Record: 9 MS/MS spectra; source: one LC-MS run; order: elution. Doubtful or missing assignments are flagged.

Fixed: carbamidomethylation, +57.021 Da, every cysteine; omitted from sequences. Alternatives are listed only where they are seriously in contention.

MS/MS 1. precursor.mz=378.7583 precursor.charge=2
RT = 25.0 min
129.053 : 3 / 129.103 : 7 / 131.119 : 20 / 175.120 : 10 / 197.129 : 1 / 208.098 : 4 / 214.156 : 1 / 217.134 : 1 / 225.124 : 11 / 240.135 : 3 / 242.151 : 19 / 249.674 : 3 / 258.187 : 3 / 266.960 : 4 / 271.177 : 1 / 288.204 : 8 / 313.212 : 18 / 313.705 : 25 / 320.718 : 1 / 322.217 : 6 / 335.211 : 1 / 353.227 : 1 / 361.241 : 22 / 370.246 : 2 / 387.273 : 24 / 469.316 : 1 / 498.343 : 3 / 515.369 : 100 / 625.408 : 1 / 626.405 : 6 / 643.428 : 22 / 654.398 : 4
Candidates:
1) LQKVLR	favoured
2) IQKVLR	outside chance
Assigned peaks (top candidate): 175.120 y1 +R, 288.204 y2 +L, 387.273 y3 +V, 515.369 y4 +K, 258.187 y4++, 643.428 y5 +Q, 322.217 y5++, 242.151 b2 +LQ, 370.246 b3 +K, 469.316 b4 +V, 271.177 y2-NH3, 498.343 y4-NH3, 249.674 y4-NH3++, 626.405 y5-NH3, 313.705 y5-NH3++, 225.124 b2-NH3, 214.156 a2

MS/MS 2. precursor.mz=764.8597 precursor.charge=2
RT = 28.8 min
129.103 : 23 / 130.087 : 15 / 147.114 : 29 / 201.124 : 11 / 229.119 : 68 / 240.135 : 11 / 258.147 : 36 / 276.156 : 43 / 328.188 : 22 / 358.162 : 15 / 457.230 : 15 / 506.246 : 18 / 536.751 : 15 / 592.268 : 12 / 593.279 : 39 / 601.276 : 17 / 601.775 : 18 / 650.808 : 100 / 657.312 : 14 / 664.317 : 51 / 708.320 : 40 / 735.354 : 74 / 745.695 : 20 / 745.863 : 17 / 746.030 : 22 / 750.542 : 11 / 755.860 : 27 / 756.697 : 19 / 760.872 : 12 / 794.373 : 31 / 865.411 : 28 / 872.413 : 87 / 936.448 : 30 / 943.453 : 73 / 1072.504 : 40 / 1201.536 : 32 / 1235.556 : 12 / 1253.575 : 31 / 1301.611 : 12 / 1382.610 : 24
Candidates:
1) LDVEEAHAASTEEK	secure
Chemical formula: C63H101N17O27
Mass error: -0.3 ppm
Matched intensity: 90%
From protein: m7GpppX diphosphatase (DCPS, Q96C86)
Protein positions: 15-28
Order not fixed by the main ion series: T11-E12
Assigned peaks: 147.114 y1 +K, 276.156 y2 +E, 506.246 y4 +TE, 593.279 y5 +S, 664.317 y6 +A, 735.354 y7 +A, 872.413 y8 +H, 943.453 y9 +A, 1072.504 y10 +E, 536.751 y10++, 1201.536 y11 +E, 601.276 y11++, 650.808 y12++ +V, 708.320 y13++ +D, 229.119 b2 +LD, 328.188 b3 +V, 457.230 b4 +E, 657.312 b6 +EA, 794.373 b7 +H, 865.411 b8 +A, 936.448 b9 +A, 1253.575 b12 +STE, 1382.610 b13 +E, 129.103 y1-H2O, 130.087 y1-NH3, 258.147 y2-H2O, 592.268 y11-H2O++, 1235.556 b12-H2O, 201.124 a2, 755.860 precursor-H2O++, 358.162 int. VEE, 601.775 y11++ 13C

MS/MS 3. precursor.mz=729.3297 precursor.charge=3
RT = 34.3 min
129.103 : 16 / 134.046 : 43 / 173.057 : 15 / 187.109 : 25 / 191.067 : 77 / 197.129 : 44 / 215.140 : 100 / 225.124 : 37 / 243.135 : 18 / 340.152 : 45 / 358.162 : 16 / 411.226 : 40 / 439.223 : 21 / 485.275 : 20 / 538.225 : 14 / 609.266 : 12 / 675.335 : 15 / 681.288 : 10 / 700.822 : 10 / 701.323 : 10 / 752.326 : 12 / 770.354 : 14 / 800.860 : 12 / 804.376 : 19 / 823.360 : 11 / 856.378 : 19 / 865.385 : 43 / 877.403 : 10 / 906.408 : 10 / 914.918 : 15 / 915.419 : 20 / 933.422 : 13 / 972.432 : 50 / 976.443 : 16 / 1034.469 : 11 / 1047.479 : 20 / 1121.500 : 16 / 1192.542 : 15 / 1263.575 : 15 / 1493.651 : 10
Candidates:
1) ELDVEEAHAASTEEKEAGVGN[+0.9840]	secure
Chemical formula: C89H140N24O40
Mass error: +0.6 ppm
Matched intensity: 76%
From protein: m7GpppX diphosphatase (DCPS, Q96C86)
Protein positions: 14-34
Order not fixed by the main ion series: E1-L2, E6-A7, K15-V19
Assigned peaks: 134.046 y1 +N[+0.9840], 191.067 y2 +G, 675.335 y7, 804.376 y8 +E, 933.422 y9 +E, 1034.469 y10 +T, 1121.500 y11 +S, 1192.542 y12 +A, 1263.575 y13 +A, 700.822 y14++ +H, 800.860 y16++ +EA, 865.385 y17++ +E, 914.918 y18++ +V, 972.432 y19++ +D, 243.135 b2 +EL, 358.162 b3 +D, 173.057 y2-H2O, 856.378 y17-H2O++, 906.408 y18-NH3++, 225.124 b2-H2O, 340.152 b3-H2O, 439.223 b4-H2O, 976.443 b9-H2O, 1047.479 b10-H2O, 1493.651 b14-H2O, 215.140 a2, 701.323 y14++ 13C, 915.419 y18++ 13C

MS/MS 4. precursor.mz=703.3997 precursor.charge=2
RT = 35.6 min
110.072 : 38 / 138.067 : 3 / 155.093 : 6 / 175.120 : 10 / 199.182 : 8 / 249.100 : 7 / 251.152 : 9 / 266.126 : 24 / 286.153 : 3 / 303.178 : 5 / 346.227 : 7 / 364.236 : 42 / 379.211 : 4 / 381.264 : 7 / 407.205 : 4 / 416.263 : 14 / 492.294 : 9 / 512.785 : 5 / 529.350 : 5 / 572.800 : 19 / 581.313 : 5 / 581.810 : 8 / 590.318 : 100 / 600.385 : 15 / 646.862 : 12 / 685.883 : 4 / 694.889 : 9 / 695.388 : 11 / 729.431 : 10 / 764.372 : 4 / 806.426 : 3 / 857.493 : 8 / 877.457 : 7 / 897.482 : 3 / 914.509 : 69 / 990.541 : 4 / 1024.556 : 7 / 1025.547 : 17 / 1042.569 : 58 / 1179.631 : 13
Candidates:
1) ILHQGQEAILQR	secure
Chemical formula: C61H104N20O18
Mass error: +0.8 ppm
Matched intensity: 91%
From protein: m7GpppX diphosphatase (DCPS, Q96C86)
Protein positions: 244-255
Order not fixed by the main ion series: none
Assigned peaks: 175.120 y1 +R, 303.178 y2 +Q, 416.263 y3 +L, 529.350 y4 +I, 600.385 y5 +A, 729.431 y6 +E, 857.493 y7 +Q, 914.509 y8 +G, 1042.569 y9 +Q, 1179.631 y10 +H, 590.318 y10++, 646.862 y11++ +L, 364.236 b3 +ILH, 492.294 b4 +Q, 806.426 b7 +GQE, 877.457 b8 +A, 990.541 b9 +I, 286.153 y2-NH3, 897.482 y8-NH3, 1024.556 y9-H2O, 1025.547 y9-NH3, 512.785 y9-H2O++, 581.313 y10-H2O++, 581.810 y10-NH3++, 346.227 b3-H2O, 199.182 a2, 694.889 precursor-NH3++, 251.152 int. LH, 266.126 int. HQ, 379.211 int. LHQ, 110.072 imm H, 695.388 precursor-NH3++ 13C

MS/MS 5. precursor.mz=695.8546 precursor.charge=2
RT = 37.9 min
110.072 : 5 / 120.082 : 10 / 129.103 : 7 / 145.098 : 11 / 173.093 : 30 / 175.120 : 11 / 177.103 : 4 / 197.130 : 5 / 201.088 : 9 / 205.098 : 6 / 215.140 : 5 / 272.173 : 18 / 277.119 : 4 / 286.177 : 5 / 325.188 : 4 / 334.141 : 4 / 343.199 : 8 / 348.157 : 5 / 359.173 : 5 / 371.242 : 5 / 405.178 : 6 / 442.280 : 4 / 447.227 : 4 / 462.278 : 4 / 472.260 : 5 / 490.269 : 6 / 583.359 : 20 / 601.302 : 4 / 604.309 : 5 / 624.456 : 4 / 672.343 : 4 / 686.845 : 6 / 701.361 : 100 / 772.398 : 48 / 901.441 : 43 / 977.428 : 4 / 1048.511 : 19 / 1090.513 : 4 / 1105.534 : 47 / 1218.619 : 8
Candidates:
1) TALGFEAPGSGVER	secure
Chemical formula: C60H95N17O21
Mass error: +4.2 ppm
Matched intensity: 82%
From protein: m7GpppX diphosphatase (DCPS, Q96C86)
Protein positions: 281-294
Order not fixed by the main ion series: T1-A2, G9-E13
Assigned peaks: 175.120 y1 +R, 604.309 y6, 701.361 y7 +P, 772.398 y8 +A, 901.441 y9 +E, 1048.511 y10 +F, 1105.534 y11 +G, 1218.619 y12 +L, 173.093 b2 +TA, 286.177 b3 +L, 343.199 b4 +G, 490.269 b5 +F, 325.188 b4-H2O, 472.260 b5-H2O, 601.302 b6-H2O, 672.343 b7-H2O, 145.098 a2, 686.845 precursor-H2O++, 177.103 int. GF-CO, 201.088 int. EA, 205.098 int. GF, 277.119 int. FE, 334.141 int. GFE, 348.157 int. FEA, 405.178 int. GFEA, 447.227 int. LGFE, 120.082 imm F

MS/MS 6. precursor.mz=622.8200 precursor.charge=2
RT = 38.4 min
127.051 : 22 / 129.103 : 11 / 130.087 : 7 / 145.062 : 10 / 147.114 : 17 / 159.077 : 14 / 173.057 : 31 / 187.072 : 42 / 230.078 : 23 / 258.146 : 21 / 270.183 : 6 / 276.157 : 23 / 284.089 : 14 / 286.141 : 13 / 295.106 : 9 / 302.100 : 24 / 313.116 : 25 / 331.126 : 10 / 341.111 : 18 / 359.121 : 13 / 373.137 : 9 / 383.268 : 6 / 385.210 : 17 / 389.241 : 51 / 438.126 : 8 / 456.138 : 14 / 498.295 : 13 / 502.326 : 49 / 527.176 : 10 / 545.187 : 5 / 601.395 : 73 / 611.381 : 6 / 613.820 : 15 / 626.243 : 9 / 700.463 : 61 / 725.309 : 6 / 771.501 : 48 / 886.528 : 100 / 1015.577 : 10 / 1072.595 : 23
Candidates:
1) GDGEDAVVILEK	secure
Chemical formula: C53H89N13O21
Mass error: -3.3 ppm
Matched intensity: 91%
From protein: m7GpppX diphosphatase (DCPS, Q96C86)
Protein positions: 75-86
Order not fixed by the main ion series: G1-D2
Assigned peaks: 147.114 y1 +K, 276.157 y2 +E, 389.241 y3 +L, 502.326 y4 +I, 601.395 y5 +V, 700.463 y6 +V, 771.501 y7 +A, 886.528 y8 +D, 1015.577 y9 +E, 1072.595 y10 +G, 173.057 b2 +GD, 230.078 b3 +G, 359.121 b4 +E, 545.187 b6 +DA, 129.103 y1-H2O, 130.087 y1-NH3, 258.146 y2-H2O, 341.111 b4-H2O, 456.138 b5-H2O, 527.176 b6-H2O, 626.243 b7-H2O, 725.309 b8-H2O, 145.062 a2, 331.126 a4, 613.820 precursor-H2O++, 159.077 int. GE-CO, 187.072 int. GE, 270.183 int. AVV, 284.089 int. DGE-H2O, 286.141 int. DAV, 302.100 int. DGE, 373.137 int. GEDA, 383.268 int. AVVI, 385.210 int. DAVV

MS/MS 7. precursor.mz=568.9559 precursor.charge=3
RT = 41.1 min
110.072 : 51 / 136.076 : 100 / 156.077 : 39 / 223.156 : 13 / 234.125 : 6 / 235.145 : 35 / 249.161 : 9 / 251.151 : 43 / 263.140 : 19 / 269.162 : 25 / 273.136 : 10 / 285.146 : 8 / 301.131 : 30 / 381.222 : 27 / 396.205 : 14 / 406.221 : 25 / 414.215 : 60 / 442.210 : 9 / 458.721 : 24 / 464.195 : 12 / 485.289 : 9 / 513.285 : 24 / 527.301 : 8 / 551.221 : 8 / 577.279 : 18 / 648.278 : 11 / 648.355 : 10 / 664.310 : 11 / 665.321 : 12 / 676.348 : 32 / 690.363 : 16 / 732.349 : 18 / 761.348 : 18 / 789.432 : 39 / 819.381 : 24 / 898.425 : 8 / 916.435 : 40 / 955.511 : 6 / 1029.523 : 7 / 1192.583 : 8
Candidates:
1) VYLHYLPSYYHLH	secure
Chemical formula: C85H113N19O19
Mass error: -0.1 ppm
Matched intensity: 85%
From protein: m7GpppX diphosphatase (DCPS, Q96C86)
Protein positions: 265-277
Order not fixed by the main ion series: V1-Y2
Assigned peaks: 156.077 y1 +H, 269.162 y2 +L, 406.221 y3 +H, 285.146 y4++ +Y, 732.349 y5 +Y, 819.381 y6 +S, 916.435 y7 +P, 458.721 y7++, 1029.523 y8 +L, 1192.583 y9 +Y, 665.321 y10++ +H, 263.140 b2 +VY, 513.285 b4 +LH, 676.348 b5 +Y, 789.432 b6 +L, 251.151 y2-H2O, 898.425 y7-H2O, 955.511 b8-H2O, 235.145 a2, 485.289 a4, 648.355 a5, 273.136 int. HY-CO, 301.131 int. HY, 414.215 int. YLH, 464.195 int. YYH, 527.301 int. LHYL, 577.279 int. YLHY, 648.278 int. PSYYH, 110.072 imm H, 136.076 imm Y

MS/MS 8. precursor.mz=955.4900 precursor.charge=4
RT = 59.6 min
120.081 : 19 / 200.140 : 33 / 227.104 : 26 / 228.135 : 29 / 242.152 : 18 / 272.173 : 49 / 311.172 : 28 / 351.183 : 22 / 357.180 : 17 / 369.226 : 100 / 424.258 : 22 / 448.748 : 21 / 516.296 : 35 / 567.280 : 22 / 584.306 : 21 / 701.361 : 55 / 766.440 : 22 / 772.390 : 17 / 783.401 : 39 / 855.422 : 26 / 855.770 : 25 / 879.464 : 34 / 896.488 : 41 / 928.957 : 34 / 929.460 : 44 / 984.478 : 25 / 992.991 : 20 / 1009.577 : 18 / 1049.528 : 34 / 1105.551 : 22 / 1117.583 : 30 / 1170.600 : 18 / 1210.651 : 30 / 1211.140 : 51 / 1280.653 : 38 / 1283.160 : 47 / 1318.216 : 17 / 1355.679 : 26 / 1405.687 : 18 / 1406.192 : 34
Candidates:
1) QVEQVAQLLTGSPELQLQFSNDIYSTYHLFPPR	secure
Chemical formula: C174H264N44O53
Mass error: -0.2 ppm
Matched intensity: 73%
From protein: m7GpppX diphosphatase (DCPS, Q96C86)
Protein positions: 90-122
Order not fixed by the main ion series: Q1-V2, Q4-V5, A6-Q7, T10-S12, P13-Q16, S20-I23, S25-Y27, H28-L29, P32-R33
Assigned peaks: 272.173 y2 +PR, 369.226 y3 +P, 516.296 y4 +F, 766.440 y6 +HL, 1117.583 y9 +STY, 1280.653 y10 +Y, 855.422 y14++, 928.957 y15++ +F, 992.991 y16++ +Q, 1049.528 y17++ +L, 1283.160 y21++, 855.770 y21+++, 1405.687 y24++ +TGS, 228.135 b2 +QV, 357.180 b3 +E, 584.306 b5 +QV, 783.401 b7 +AQ, 896.488 b8 +L, 1009.577 b9 +L, 984.478 y16-NH3++, 567.280 b5-NH3, 879.464 b8-NH3, 200.140 a2, 227.104 int. PE, 242.152 int. QL, 120.081 imm F, 929.460 y15++ 13C, 1406.192 y24++ 13C

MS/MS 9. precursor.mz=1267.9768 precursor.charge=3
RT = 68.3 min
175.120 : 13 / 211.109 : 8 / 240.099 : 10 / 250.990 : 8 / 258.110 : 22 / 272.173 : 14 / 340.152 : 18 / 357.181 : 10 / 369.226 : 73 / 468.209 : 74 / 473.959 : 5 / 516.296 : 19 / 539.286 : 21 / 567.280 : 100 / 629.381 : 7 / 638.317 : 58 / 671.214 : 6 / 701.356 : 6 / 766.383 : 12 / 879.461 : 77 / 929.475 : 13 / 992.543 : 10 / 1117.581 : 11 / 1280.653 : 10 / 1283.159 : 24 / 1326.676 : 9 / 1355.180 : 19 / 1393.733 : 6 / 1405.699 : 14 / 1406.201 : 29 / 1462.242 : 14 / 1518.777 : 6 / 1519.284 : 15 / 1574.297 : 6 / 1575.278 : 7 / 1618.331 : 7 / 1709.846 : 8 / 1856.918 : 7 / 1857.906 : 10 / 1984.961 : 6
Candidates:
1) [-17.0265]-QVEQVAQLLTGSPELQLQFSNDIYSTYHLFPPR	secure
Chemical formula: C174H261N43O53
Mass error: +0.9 ppm
Matched intensity: 94%
From protein: m7GpppX diphosphatase (DCPS, Q96C86)
Protein positions: 90-122
Order not fixed by the main ion series: Q1-V2, P13-L17, S20-D22, S25-H28
Assigned peaks: 175.120 y1 +R, 272.173 y2 +P, 369.226 y3 +P, 516.296 y4 +F, 629.381 y5 +L, 1117.581 y9, 1280.653 y10 +Y, 1393.733 y11 +I, 1709.846 y14 +SND, 1856.918 y15 +F, 1984.961 y16 +Q, 1283.159 y21++, 1326.676 y22++ +S, 1355.180 y23++ +G, 1405.699 y24++ +T, 1462.242 y25++ +L, 1518.777 y26++ +L, 1618.331 y28++ +AQ, 211.109 b2 +[-17.0265]-QV, 340.152 b3 +E, 468.209 b4 +Q, 567.280 b5 +V, 638.317 b6 +A, 766.383 b7 +Q, 879.461 b8 +L, 992.543 b9 +L, 1574.297 y27-NH3++, 539.286 a5, 240.099 int. EQ-H2O, 258.110 int. EQ, 357.181 int. VEQ, 1406.201 y24++ 13C, 1519.284 y26++ 13C, 1857.906 y15 13C

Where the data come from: The sample was prepared from Homo sapiens. Fragmented using HCD.